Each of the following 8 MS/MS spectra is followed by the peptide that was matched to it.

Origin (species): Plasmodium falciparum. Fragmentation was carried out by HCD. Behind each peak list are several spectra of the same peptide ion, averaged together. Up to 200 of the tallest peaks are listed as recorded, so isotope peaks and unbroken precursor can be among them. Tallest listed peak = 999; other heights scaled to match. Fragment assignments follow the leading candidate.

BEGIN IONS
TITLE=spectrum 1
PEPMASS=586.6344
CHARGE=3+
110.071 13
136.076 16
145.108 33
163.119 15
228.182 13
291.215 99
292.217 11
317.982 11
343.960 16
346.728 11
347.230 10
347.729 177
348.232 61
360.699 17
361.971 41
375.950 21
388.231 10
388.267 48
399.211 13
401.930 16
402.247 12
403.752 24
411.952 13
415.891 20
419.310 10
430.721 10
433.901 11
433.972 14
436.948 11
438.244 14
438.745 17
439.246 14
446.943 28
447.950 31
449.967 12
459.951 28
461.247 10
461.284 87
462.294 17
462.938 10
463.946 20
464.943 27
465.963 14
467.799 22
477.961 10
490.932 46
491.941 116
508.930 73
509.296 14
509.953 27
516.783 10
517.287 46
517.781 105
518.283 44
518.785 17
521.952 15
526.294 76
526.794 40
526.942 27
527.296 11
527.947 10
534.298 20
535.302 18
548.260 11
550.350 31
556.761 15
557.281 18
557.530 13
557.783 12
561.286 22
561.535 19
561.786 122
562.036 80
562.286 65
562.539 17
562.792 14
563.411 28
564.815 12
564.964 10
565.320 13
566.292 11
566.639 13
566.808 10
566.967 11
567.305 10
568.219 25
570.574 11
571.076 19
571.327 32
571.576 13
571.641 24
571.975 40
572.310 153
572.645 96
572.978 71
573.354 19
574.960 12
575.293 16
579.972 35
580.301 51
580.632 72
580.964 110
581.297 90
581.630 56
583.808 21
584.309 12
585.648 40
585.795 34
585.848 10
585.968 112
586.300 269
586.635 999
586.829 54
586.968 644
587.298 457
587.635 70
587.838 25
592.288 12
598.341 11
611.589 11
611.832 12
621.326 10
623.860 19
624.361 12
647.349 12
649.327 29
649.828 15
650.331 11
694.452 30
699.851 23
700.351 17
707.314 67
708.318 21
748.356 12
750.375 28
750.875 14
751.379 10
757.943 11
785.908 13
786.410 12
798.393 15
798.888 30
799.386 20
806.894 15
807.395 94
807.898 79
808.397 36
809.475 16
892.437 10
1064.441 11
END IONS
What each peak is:
m/z 291.215: y1+ +K(itraq4)
m/z 563.411: y2+ +K(itraq4)
m/z 694.452: y3+ +M
m/z 347.729: y3++
m/z 809.475: y4+ +D
m/z 526.294: y6++ +QN
m/z 583.808: y7++ +D
m/z 649.327: y8++ +M
m/z 699.851: y9++ +T
m/z 750.375: y10++ +T
m/z 461.247: b3+ +(itraq4)-NTT
m/z 592.288: b4+ +M
m/z 707.314: b5+ +D
m/z 1064.441: b8+ +QND
m/z 517.287: y6-H2O++
m/z 517.781: y6-NH3++
m/z 575.293: y7-NH3++
m/z 580.632: precursor-H2O+++
m/z 580.964: precursor-NH3+++
m/z 586.635: precursor+++
m/z 145.108: cleaved tag
m/z 292.217: y1+ isotope
m/z 348.232: y3++ isotope
m/z 518.283: y6-NH3++ isotope
m/z 518.785: y6-NH3++ 2nd isotope
m/z 526.794: y6++ isotope
m/z 527.296: y6++ 2nd isotope
m/z 581.297: precursor-NH3+++ isotope
m/z 581.630: precursor-NH3+++ 2nd isotope
m/z 584.309: y7++ isotope
m/z 586.968: precursor+++ isotope
m/z 587.298: precursor+++ 2nd isotope
m/z 587.635: precursor+++ 3rd isotope
m/z 649.828: y8++ isotope
m/z 650.331: y8++ 2nd isotope
m/z 700.351: y9++ isotope
m/z 708.318: b5+ isotope
m/z 750.875: y10++ isotope
m/z 751.379: y10++ 2nd isotope
Best match: (itraq4)-NTTMDQNDMK(itraq4)K(itraq4) (secure)
Modifications: an iTRAQ 4-plex tag on the N-terminus, an iTRAQ 4-plex tag on K10 and an iTRAQ 4-plex tag on K11 | Share of listed intensity explained: 53% | Organism: Plasmodium falciparum | Order not shown by the fragments: Q6-N7

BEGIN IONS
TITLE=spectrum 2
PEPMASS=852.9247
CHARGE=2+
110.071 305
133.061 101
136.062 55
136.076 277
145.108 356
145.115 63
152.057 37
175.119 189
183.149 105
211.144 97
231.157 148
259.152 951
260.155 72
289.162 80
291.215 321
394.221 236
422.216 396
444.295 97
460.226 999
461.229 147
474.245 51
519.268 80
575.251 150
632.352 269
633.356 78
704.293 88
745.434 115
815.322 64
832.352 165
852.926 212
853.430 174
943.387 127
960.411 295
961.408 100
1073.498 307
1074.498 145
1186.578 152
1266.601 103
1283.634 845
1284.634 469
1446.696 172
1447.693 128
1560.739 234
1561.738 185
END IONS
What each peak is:
m/z 175.119: y1+ +R
m/z 289.162: y2+ +N
m/z 460.226: y4+ +GN
m/z 575.251: y5+ +D
m/z 704.293: y6+ +E
m/z 832.352: y7+ +Q
m/z 960.411: y8+ +Q
m/z 1073.498: y9+ +I
m/z 1186.578: y10+ +I
m/z 1283.634: y11+ +P
m/z 1446.696: y12+ +Y
m/z 259.152: b1+ +(itraq4)-N
m/z 422.216: b2+ +Y
m/z 519.268: b3+ +P
m/z 632.352: b4+ +I
m/z 745.434: b5+ +I
m/z 815.322: y7-NH3+
m/z 943.387: y8-NH3+
m/z 1266.601: y11-NH3+
m/z 231.157: a1+
m/z 394.221: a2+
m/z 852.926: precursor++
m/z 183.149: internal PI-CO
m/z 211.144: internal PI
m/z 136.076: immonium Y
m/z 145.108: cleaved tag
m/z 260.155: b1+ isotope
m/z 461.229: y4+ isotope
m/z 633.356: b4+ isotope
m/z 853.430: precursor++ isotope
m/z 961.408: y8+ isotope
m/z 1074.498: y9+ isotope
m/z 1284.634: y11+ isotope
m/z 1447.693: y12+ isotope
Best match: (itraq4)-NYPIIQQEDGNNR (secure)
Modifications: an iTRAQ 4-plex tag on the N-terminus | Share of listed intensity explained: 85% | Order not shown by the fragments: G10-N11

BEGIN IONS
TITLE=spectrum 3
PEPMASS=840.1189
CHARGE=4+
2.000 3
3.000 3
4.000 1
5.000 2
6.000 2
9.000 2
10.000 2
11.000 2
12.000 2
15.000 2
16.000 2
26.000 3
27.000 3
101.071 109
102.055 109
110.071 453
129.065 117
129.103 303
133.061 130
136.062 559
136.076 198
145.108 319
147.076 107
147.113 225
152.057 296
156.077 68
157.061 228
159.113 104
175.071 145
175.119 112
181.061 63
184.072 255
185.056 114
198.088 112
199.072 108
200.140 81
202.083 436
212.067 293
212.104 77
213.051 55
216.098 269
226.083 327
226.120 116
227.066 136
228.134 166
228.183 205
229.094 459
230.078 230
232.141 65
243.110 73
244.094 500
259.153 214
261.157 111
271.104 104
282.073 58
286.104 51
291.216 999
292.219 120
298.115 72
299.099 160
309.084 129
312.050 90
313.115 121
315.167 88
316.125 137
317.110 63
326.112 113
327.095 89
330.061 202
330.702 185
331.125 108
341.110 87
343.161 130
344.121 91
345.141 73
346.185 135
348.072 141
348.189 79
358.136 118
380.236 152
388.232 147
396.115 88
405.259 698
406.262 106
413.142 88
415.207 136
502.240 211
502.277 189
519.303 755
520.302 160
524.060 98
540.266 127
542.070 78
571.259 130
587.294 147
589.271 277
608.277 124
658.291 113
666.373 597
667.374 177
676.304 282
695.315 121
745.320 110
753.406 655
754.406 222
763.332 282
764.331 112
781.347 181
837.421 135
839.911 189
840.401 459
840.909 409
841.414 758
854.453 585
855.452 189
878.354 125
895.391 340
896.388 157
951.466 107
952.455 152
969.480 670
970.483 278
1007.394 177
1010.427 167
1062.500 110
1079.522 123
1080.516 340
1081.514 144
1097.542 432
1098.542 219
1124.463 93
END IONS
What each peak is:
m/z 291.216: y1+ +K(itraq4)
m/z 405.259: y2+ +N
m/z 519.303: y3+ +N
m/z 666.373: y4+ +F
m/z 753.406: y5+ +S
m/z 854.453: y6+ +T
m/z 969.480: y7+ +D
m/z 1097.542: y8+ +Q
m/z 232.141: b1+ +(itraq4)-S
m/z 346.185: b2+ +N
m/z 781.347: b7+
m/z 895.391: b8+ +N
m/z 388.232: y2-NH3+
m/z 502.277: y3-NH3+
m/z 837.421: y6-NH3+
m/z 951.466: y7-H2O+
m/z 952.455: y7-NH3+
m/z 1079.522: y8-H2O+
m/z 1080.516: y8-NH3+
m/z 540.266: y8-H2O++
m/z 415.207: b3-H2O+
m/z 502.240: b4-H2O+
m/z 589.271: b5-H2O+
m/z 676.304: b6-H2O+
m/z 763.332: b7-H2O+
m/z 147.076: internal SS-CO
m/z 157.061: internal SS-H2O
m/z 175.071: internal SS
m/z 184.072: internal NS-H2O
m/z 200.140: internal VQ-CO
m/z 202.083: internal NS
m/z 216.098: internal QD-CO
m/z 228.134: internal VQ
m/z 229.094: internal NN
m/z 244.094: internal QD
m/z 298.115: internal SNN-H2O
m/z 315.167: internal SVQ
m/z 316.125: internal SNN
m/z 343.161: internal VQD
m/z 345.141: internal QDT
m/z 101.071: immonium Q
m/z 145.108: cleaved tag
m/z 292.219: y1+ isotope
m/z 406.262: y2+ isotope
m/z 520.302: y3+ isotope
m/z 667.374: y4+ isotope
m/z 754.406: y5+ isotope
m/z 764.331: b7-H2O+ isotope
m/z 855.452: y6+ isotope
m/z 896.388: b8+ isotope
m/z 970.483: y7+ isotope
m/z 1081.514: y8-NH3+ isotope
m/z 1098.542: y8+ isotope
Best match: (itraq4)-SNSSSSSNNNSNNSNSSSSSSVQDTSFNNK(itraq4) (probable)
Modifications: an iTRAQ 4-plex tag on the N-terminus and an iTRAQ 4-plex tag on K30 | Share of listed intensity explained: 57% | Order not shown by the fragments: N9-V22

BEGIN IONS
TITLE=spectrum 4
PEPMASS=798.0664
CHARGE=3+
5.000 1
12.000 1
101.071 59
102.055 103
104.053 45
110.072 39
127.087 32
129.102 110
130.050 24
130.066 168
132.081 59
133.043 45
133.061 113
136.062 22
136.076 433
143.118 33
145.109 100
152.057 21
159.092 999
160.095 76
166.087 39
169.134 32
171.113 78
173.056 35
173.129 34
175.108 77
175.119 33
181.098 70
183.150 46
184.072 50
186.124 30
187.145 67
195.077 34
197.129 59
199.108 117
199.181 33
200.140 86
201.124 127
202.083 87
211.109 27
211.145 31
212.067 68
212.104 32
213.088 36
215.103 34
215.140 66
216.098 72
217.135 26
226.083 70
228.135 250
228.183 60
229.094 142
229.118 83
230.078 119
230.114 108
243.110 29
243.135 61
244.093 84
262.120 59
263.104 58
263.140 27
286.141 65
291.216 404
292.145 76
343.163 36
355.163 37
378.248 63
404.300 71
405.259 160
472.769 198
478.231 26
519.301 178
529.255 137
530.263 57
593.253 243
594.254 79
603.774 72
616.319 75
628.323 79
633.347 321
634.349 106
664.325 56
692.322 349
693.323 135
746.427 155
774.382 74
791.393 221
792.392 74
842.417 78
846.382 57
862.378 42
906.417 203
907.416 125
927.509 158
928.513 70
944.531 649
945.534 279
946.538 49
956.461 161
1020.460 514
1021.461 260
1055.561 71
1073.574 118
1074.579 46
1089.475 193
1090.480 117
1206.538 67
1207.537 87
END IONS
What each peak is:
m/z 291.216: y1+ +K(itraq4)
m/z 405.259: y2+ +N
m/z 519.301: y3+ +N
m/z 633.347: y4+ +N
m/z 746.427: y5+ +I
m/z 944.531: y7+ +PT
m/z 472.769: y7++
m/z 1073.574: y8+ +E
m/z 292.145: b1+ +(itraq4)-M(ox)
m/z 593.253: b3+ +WD
m/z 692.322: b4+ +V
m/z 791.393: b5+ +V
m/z 906.417: b6+ +D
m/z 1020.460: b7+ +N
m/z 1206.538: b8+ +W
m/z 616.319: y4-NH3+
m/z 927.509: y7-NH3+
m/z 1055.561: y8-H2O+
m/z 529.255: b3-CH4SO+
m/z 628.323: b4-CH4SO+
m/z 842.417: b6-CH4SO+
m/z 956.461: b7-CH4SO+
m/z 664.325: a4+
m/z 171.113: internal PT-CO
m/z 181.098: internal PT-H2O
m/z 187.145: internal TI-CO
m/z 197.129: internal TI-H2O
m/z 199.108: internal PT
m/z 200.140: internal IN-CO
m/z 202.083: internal DN-CO
m/z 215.103: internal DV
m/z 215.140: internal TI
m/z 228.135: internal IN
m/z 229.094: internal NN
m/z 230.078: internal DN
m/z 243.135: internal LE
m/z 102.055: immonium E
m/z 104.053: immonium M
m/z 159.092: immonium W
m/z 145.109: cleaved tag
m/z 160.095: immonium W isotope
m/z 530.263: b3-CH4SO+ isotope
m/z 594.254: b3+ isotope
m/z 634.349: y4+ isotope
m/z 693.323: b4+ isotope
m/z 792.392: b5+ isotope
m/z 907.416: b6+ isotope
m/z 928.513: y7-NH3+ isotope
m/z 945.534: y7+ isotope
m/z 946.538: y7+ 2nd isotope
m/z 1021.461: b7+ isotope
m/z 1074.579: y8+ isotope
m/z 1207.537: b8+ isotope
Best match: (itraq4)-M(ox)WDVVDNWLEPTINNNK(itraq4) (probable); (itraq4)-MW(ox)DVVDNWLEPTINNNK(itraq4) (outside chance)
Modifications: an iTRAQ 4-plex tag on the N-terminus, oxidation on M1 and an iTRAQ 4-plex tag on K17 | Share of listed intensity explained: 71% | Order not shown by the fragments: W2-D3, P11-T12

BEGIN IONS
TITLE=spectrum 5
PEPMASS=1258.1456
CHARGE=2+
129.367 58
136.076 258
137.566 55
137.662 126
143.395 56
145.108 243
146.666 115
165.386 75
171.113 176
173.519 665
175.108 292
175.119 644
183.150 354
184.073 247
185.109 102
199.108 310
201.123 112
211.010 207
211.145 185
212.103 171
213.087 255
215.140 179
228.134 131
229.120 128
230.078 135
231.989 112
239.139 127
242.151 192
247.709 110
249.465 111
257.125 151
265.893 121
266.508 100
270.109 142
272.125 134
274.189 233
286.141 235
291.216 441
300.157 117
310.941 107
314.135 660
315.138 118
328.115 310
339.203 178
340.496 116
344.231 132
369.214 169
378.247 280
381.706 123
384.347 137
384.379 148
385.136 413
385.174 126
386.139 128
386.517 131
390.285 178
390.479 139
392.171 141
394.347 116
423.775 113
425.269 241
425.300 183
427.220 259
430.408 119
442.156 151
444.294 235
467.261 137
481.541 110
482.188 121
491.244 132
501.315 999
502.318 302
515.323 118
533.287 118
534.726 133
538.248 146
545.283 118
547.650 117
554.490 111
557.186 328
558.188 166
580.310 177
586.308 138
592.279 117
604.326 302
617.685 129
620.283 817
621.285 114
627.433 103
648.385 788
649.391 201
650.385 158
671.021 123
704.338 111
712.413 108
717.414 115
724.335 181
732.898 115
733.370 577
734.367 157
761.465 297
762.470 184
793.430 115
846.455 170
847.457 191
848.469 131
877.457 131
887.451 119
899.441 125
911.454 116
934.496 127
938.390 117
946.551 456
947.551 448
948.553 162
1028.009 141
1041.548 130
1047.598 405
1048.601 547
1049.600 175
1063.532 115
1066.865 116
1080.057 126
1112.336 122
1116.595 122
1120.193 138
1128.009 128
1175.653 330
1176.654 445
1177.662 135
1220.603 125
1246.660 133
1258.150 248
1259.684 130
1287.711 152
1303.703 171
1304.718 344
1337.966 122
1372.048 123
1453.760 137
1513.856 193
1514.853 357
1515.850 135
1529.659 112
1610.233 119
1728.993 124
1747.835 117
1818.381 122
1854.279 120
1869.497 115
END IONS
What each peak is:
m/z 291.216: y1+ +K(itraq4)
m/z 378.247: y2+ +S
m/z 580.310: y4+ +SD
m/z 1041.548: y8+
m/z 1453.760: y12+
m/z 392.171: b2+ +(itraq4)-SC(cam)
m/z 491.244: b3+ +V
m/z 620.283: b4+ +E
m/z 733.370: b5+ +L
m/z 846.455: b6+ +I
m/z 1246.660: b10+
m/z 274.189: y1-NH3+
m/z 877.457: y7-NH3+
m/z 1258.150: precursor++
m/z 145.108: cleaved tag
m/z 621.285: b4+ isotope
m/z 734.367: b5+ isotope
Best match: (itraq4)-SC(cam)VELISELALDFSNLSDSK(itraq4) (secure)
Modifications: an iTRAQ 4-plex tag on the N-terminus, carbamidomethylation on C2 and an iTRAQ 4-plex tag on K20 | Share of listed intensity explained: 14% | Order not shown by the fragments: S1-C2, S7-E8, L9-A10, L11-D12, F13-L16, S17-D18

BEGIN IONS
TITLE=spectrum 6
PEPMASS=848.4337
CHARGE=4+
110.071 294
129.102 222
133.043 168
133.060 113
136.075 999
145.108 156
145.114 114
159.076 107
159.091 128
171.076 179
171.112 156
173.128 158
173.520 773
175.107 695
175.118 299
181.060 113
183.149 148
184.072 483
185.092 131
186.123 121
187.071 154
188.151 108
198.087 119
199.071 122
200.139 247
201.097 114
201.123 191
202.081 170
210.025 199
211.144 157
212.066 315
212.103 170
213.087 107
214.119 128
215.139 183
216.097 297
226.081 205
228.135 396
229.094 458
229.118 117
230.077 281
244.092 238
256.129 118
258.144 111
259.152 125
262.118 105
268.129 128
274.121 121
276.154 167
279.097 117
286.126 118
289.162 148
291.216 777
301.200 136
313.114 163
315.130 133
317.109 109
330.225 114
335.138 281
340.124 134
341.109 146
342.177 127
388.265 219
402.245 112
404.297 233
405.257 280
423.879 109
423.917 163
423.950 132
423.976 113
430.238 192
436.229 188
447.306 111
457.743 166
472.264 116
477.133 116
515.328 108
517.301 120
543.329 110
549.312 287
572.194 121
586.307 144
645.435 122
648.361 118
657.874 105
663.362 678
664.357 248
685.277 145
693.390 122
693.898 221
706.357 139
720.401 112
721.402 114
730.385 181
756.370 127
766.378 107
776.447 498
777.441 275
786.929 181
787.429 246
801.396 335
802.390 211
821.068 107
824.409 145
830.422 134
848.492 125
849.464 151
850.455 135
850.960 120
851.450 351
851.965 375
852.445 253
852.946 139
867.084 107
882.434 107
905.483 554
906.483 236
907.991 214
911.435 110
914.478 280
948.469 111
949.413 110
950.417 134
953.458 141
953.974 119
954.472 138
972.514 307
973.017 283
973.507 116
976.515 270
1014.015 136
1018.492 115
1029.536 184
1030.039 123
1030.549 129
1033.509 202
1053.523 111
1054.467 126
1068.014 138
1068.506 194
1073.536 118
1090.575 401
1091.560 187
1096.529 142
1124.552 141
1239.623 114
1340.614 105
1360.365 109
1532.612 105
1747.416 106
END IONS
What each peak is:
m/z 175.118: y1+ +R
m/z 289.162: y2+ +N
m/z 436.229: y3+ +F
m/z 549.312: y4+ +L
m/z 663.362: y5+ +N
m/z 776.447: y6+ +I
m/z 905.483: y7+ +E
m/z 976.515: y8+ +A
m/z 1090.575: y9+ +N
m/z 259.152: b1+ +(itraq4)-N
m/z 472.264: b3+ +VN
m/z 586.307: b4+ +N
m/z 801.396: b6+ +TN
m/z 914.478: b7+ +I
m/z 693.898: b10++ +LSK(itraq4)
m/z 786.929: b12++ +GE
m/z 851.450: b13++ +E
m/z 907.991: b14++ +I
m/z 972.514: b15++ +E
m/z 1029.536: b16++ +N
m/z 1073.536: y9-NH3+
m/z 330.225: a2+
m/z 315.130: internal ENA
m/z 145.108: cleaved tag
m/z 664.357: y5+ isotope
m/z 777.441: y6+ isotope
m/z 787.429: b12++ isotope
m/z 802.390: b6+ isotope
m/z 851.965: b13++ isotope
m/z 906.483: y7+ isotope
m/z 973.017: b15++ isotope
m/z 973.507: b15++ 2nd isotope
m/z 1030.039: b16++ isotope
m/z 1030.549: b16++ 2nd isotope
Best match: (itraq4)-NVNNTNILSK(itraq4)GEEIENNENAEINLFNR (secure)
Modifications: an iTRAQ 4-plex tag on the N-terminus and an iTRAQ 4-plex tag on K10 | Share of listed intensity explained: 29% | Order not shown by the fragments: V2-N3, T5-N6, L8-K10, G11-E12, N17-E18

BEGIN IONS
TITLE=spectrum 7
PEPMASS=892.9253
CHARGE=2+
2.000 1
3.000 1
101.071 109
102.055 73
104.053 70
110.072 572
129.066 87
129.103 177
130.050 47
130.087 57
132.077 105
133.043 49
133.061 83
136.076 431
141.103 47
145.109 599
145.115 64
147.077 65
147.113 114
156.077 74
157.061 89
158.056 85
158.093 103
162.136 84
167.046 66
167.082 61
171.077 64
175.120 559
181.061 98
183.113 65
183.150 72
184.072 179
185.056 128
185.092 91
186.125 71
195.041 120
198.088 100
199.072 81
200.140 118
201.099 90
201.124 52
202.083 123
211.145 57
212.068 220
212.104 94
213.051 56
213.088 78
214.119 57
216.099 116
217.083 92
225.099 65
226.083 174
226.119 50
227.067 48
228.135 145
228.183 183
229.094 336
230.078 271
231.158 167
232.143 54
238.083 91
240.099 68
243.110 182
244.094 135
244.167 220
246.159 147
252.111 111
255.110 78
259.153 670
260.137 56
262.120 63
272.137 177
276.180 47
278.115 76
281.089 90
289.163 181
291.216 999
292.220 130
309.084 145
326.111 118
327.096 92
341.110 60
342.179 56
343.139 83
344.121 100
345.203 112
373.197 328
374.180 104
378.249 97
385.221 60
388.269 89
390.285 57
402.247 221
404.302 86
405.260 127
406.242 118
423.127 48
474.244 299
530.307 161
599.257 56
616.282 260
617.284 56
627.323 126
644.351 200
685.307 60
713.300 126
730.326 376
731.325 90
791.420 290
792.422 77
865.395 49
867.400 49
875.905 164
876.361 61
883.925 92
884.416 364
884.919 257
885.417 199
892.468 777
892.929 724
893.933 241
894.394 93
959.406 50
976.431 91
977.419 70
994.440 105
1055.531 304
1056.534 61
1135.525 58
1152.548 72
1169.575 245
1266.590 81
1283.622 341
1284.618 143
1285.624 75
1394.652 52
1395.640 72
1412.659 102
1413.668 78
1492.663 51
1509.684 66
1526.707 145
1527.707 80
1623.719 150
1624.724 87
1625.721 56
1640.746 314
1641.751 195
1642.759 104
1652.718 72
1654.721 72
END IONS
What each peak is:
m/z 175.120: y1+ +R
m/z 289.163: y2+ +N
m/z 402.247: y3+ +L
m/z 530.307: y4+ +Q
m/z 644.351: y5+ +N
m/z 791.420: y6+ +F
m/z 1055.531: y8+ +YT
m/z 1169.575: y9+ +N
m/z 1283.622: y10+ +N
m/z 1412.659: y11+ +E
m/z 1526.707: y12+ +N
m/z 259.153: b1+ +(itraq4)-N
m/z 373.197: b2+ +N
m/z 616.282: b4+ +EN
m/z 730.326: b5+ +N
m/z 994.440: b7+ +YT
m/z 158.093: y1-NH3+
m/z 272.137: y2-NH3+
m/z 385.221: y3-NH3+
m/z 627.323: y5-NH3+
m/z 1152.548: y9-NH3+
m/z 1266.590: y10-NH3+
m/z 1394.652: y11-H2O+
m/z 1395.640: y11-NH3+
m/z 1509.684: y12-NH3+
m/z 599.257: b4-NH3+
m/z 713.300: b5-NH3+
m/z 876.361: b6-NH3+
m/z 976.431: b7-H2O+
m/z 977.419: b7-NH3+
m/z 231.158: a1+
m/z 345.203: a2+
m/z 474.244: a3+
m/z 883.925: precursor-H2O++
m/z 884.416: precursor-NH3++
m/z 892.929: precursor++
m/z 200.140: internal LN-CO
m/z 201.099: internal NN-CO
m/z 216.099: internal NE-CO
m/z 226.083: internal NE-H2O
m/z 228.135: internal LN
m/z 229.094: internal NN
m/z 243.110: internal NQ
m/z 244.094: internal NE
m/z 262.120: internal FN
m/z 278.115: internal NY
m/z 101.071: immonium Q
m/z 102.055: immonium E
m/z 136.076: immonium Y
m/z 145.109: cleaved tag
m/z 617.284: b4+ isotope
m/z 731.325: b5+ isotope
m/z 792.422: y6+ isotope
m/z 884.919: precursor-NH3++ isotope
m/z 885.417: precursor-NH3++ 2nd isotope
m/z 1056.534: y8+ isotope
m/z 1284.618: y10+ isotope
m/z 1285.624: y10+ 2nd isotope
m/z 1413.668: y11+ isotope
m/z 1527.707: y12+ isotope
Best match: (itraq4)-NNENNYTFNQLNR (secure)
Modifications: an iTRAQ 4-plex tag on the N-terminus | Share of listed intensity explained: 51% | Order not shown by the fragments: Y6-T7

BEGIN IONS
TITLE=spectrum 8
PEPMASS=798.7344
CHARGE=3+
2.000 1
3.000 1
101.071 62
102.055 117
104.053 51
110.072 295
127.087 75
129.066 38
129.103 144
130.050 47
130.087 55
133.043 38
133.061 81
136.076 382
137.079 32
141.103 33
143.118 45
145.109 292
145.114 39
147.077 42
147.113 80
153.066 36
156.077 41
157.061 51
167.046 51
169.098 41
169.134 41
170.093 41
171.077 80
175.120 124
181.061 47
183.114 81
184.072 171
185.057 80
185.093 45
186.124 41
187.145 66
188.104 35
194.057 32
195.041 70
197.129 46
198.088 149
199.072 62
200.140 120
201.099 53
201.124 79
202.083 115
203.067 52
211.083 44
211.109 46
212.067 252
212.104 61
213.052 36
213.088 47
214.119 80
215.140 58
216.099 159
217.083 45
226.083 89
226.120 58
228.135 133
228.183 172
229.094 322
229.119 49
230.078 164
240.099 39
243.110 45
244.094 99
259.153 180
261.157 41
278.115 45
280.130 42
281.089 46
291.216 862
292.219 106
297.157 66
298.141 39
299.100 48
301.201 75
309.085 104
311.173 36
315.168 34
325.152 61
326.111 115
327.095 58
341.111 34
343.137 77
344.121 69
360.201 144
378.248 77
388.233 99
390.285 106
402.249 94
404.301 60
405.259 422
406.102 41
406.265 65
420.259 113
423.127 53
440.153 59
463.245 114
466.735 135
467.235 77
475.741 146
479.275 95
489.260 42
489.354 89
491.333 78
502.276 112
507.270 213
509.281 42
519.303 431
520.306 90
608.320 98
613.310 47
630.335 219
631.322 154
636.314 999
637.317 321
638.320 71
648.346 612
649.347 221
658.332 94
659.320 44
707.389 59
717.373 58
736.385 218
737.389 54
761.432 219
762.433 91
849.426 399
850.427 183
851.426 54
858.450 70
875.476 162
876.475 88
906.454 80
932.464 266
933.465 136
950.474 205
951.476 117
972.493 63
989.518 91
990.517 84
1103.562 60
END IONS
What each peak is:
m/z 291.216: y1+ +K(itraq4)
m/z 405.259: y2+ +N
m/z 519.303: y3+ +N
m/z 648.346: y4+ +E
m/z 761.432: y5+ +I
m/z 875.476: y6+ +N
m/z 989.518: y7+ +N
m/z 1103.562: y8+ +N
m/z 259.153: b1+ +(itraq4)-N
m/z 360.201: b2+ +T
m/z 507.270: b3+ +F
m/z 636.314: b4+ +E
m/z 849.426: b6+ +VN
m/z 950.474: b7+ +T
m/z 388.233: y2-NH3+
m/z 502.276: y3-NH3+
m/z 630.335: y4-H2O+
m/z 631.322: y4-NH3+
m/z 858.450: y6-NH3+
m/z 972.493: y7-NH3+
m/z 489.260: b3-H2O+
m/z 717.373: b5-H2O+
m/z 932.464: b7-H2O+
m/z 479.275: a3+
m/z 608.320: a4+
m/z 186.124: internal VN-CO
m/z 187.145: internal TL-CO
m/z 188.104: internal NT-CO
m/z 197.129: internal TL-H2O
m/z 198.088: internal NT-H2O
m/z 200.140: internal LN-CO
m/z 201.099: internal NN-CO
m/z 201.124: internal EV-CO
m/z 211.109: internal EV-H2O
m/z 214.119: internal VN
m/z 215.140: internal TL
m/z 216.099: internal NT
m/z 226.083: internal EN-H2O
m/z 228.135: internal LN
m/z 229.094: internal NN
m/z 229.119: internal EV
m/z 244.094: internal EN
m/z 297.157: internal VNT-H2O
m/z 315.168: internal VNT
m/z 343.137: internal NNN
m/z 102.055: immonium E
m/z 145.109: cleaved tag
m/z 292.219: y1+ isotope
m/z 406.265: y2+ isotope
m/z 520.306: y3+ isotope
m/z 637.317: b4+ isotope
m/z 638.320: b4+ 2nd isotope
m/z 649.347: y4+ isotope
m/z 762.433: y5+ isotope
m/z 850.427: b6+ isotope
m/z 851.426: b6+ 2nd isotope
m/z 876.475: y6+ isotope
m/z 933.465: b7-H2O+ isotope
m/z 951.476: b7+ isotope
m/z 990.517: y7+ isotope
Best match: (itraq4)-NTFEVNTLNNNNNIENNK(itraq4) (secure)
Modifications: an iTRAQ 4-plex tag on the N-terminus and an iTRAQ 4-plex tag on K18 | Share of listed intensity explained: 61% | Order not shown by the fragments: V5-N6, L8-N10